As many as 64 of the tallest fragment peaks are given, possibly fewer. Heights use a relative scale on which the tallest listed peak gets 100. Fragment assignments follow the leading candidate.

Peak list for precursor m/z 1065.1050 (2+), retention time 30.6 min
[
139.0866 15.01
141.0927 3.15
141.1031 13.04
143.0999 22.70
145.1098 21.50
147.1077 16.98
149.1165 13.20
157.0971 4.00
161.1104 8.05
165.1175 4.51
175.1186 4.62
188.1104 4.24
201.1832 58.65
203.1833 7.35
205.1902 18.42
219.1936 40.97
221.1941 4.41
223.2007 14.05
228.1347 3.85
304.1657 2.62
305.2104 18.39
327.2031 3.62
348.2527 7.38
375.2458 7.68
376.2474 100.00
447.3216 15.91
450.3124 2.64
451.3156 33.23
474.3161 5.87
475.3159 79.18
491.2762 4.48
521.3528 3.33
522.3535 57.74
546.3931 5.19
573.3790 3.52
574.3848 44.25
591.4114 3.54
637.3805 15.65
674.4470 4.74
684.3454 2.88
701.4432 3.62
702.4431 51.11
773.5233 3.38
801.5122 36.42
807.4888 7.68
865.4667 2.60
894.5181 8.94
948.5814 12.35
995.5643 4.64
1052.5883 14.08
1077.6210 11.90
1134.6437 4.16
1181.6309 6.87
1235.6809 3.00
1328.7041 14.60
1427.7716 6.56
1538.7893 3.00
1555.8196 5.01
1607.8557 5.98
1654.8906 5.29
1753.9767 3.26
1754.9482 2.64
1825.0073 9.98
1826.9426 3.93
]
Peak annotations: y1 +K[iTRAQ8plex] (451.32), y2 +A (522.35), y3 +D (637.38), y5 +GI (807.49), y6 +S (894.52), y7 +T (995.56), y8 +G (1052.59), y9 +E (1181.63), y10 +F (1328.70), y11 +V (1427.77), y12 +Q (1555.82), y13 +V (1654.89), y14 +V (1753.98), b1 +[iTRAQ8plex]-A (376.25), b2 +V (475.32), b3 +V (574.38), b4 +Q (702.44), b5 +V (801.51), b6 +F (948.58), b7 +E (1077.62), b8 +G (1134.64), b9 +T (1235.68), b13 (1607.86), y12-NH3 (1538.79), a1 (348.25), a2 (447.32), a3 (546.39), a4 (674.45), internal VQ (228.13), internal VVQ (327.20), whole tag (305.21)
Match: [iTRAQ8plex]-AVVQVFEGTSGIDAK[iTRAQ8plex] - 0.99
Modifications: an iTRAQ 8-plex tag on the N-terminus and an iTRAQ 8-plex tag on K15 | Calculated monoisotopic mass: 2128.1989 Da | Precursor error: -1.6 ppm | Intensity explained: 64% | Backbone bonds with an ion: 13 of 14 | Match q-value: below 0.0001 | Precursor neutral mass: 2128.195 Da

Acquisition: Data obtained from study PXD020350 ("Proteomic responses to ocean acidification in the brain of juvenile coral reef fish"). Derived from Acanthochromis polyacanthus. Sample details: material: whole brain; time: juvenile, 5 weeks old; extract: protein, tryptic peptides, SCX fractionated; mixed channels: control and elevated CO2 (short-term, long-term, inter-generational) for sensitive and tolerant parental phenotypes. Enzyme used for proteolysis: trypsin. The mass spectrometer was Q Exactive HF.